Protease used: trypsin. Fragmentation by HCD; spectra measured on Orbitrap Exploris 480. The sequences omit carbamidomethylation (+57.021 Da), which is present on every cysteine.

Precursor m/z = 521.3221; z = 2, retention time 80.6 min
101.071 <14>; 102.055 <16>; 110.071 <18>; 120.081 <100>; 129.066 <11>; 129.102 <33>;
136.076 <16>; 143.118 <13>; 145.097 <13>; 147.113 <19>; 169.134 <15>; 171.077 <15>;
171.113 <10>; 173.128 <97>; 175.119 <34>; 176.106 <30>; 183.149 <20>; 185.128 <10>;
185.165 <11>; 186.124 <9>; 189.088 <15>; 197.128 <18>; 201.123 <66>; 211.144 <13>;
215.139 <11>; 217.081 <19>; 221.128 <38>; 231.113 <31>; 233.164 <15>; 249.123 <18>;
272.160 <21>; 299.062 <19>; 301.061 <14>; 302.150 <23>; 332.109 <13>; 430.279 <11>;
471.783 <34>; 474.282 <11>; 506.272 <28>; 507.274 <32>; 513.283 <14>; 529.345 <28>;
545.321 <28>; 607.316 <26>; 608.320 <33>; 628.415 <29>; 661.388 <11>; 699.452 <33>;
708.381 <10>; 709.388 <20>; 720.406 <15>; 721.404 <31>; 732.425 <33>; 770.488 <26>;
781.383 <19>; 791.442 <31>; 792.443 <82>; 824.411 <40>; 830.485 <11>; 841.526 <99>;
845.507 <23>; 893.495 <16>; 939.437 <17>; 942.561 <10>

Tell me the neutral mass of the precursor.
1040.630 Da, the result of (m/z minus 1.00728) times 2.

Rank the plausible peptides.
  TVAAAVVAAIR: 99%

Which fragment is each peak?
mz,ion
173.128,a2
175.119,y1
201.123,b2
272.160,b3
430.279,y4
529.345,y5
628.415,y6
699.452,y7
770.488,y8
841.526,y9
Likely also present: VPLASGLLSGK, 2+, precursor 521.32. Ions: y1 147.113, b2 197.128, y7 661.388, y8 732.425, y9 845.507, y10 942.561